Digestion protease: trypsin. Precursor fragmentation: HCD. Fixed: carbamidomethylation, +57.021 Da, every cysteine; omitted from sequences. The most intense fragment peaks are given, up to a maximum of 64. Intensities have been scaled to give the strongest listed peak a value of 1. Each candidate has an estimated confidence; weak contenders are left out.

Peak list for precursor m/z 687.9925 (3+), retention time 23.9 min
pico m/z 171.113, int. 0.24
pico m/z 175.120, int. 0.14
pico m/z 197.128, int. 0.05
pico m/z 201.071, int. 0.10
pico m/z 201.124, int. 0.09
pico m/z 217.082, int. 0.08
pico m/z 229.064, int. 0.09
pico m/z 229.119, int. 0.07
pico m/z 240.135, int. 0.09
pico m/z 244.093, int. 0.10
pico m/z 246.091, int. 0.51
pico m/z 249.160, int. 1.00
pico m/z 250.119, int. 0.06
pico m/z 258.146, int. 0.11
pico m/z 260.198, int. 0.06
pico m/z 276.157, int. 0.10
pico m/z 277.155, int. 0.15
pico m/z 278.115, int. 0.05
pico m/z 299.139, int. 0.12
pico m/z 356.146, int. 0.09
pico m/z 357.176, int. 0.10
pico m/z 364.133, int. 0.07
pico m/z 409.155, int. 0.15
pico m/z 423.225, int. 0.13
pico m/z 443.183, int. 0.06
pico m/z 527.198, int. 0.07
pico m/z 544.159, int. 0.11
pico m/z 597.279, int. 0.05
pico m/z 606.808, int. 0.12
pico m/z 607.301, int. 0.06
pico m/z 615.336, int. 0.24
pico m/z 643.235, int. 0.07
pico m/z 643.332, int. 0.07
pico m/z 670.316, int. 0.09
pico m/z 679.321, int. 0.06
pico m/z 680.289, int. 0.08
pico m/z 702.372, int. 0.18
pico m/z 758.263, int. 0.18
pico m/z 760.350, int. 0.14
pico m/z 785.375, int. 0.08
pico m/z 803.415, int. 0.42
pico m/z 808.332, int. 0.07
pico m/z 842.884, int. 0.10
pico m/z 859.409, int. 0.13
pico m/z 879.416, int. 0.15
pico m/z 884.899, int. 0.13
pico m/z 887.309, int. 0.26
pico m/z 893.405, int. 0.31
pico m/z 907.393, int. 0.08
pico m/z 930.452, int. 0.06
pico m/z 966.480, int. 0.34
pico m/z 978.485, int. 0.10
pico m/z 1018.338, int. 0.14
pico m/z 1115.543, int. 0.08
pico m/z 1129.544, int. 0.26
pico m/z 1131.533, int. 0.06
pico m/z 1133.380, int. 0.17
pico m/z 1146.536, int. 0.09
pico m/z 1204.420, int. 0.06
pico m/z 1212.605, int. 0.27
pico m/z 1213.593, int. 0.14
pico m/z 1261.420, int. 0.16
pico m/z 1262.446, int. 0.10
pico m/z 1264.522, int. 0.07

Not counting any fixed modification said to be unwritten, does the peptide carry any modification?
No, there is none to report.

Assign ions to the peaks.
276.157: y2 +EK
423.225: y3 +F
879.416: y7
978.485: y8 +V
1115.543: y9 +H
1212.605: y10 +P
606.808: y10 2+
785.375: y13 2+ +ENN
842.884: y14 2+ +D
893.405: y15 2+ +T
277.155: b2 +YI
258.146: y2-H2O
884.899: b15-H2O 2+
249.160: a2

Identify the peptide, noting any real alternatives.
YITDENNPHVNENVFEK 99%
Apparently also in the isolation window: MNYYTSPEEIK, charge 2, m/z 687.82; its peaks: b2 246.091, y2 260.198, b3 409.155, y5 615.336, y6 702.372, y7 803.415, y8 966.480, y9 1129.544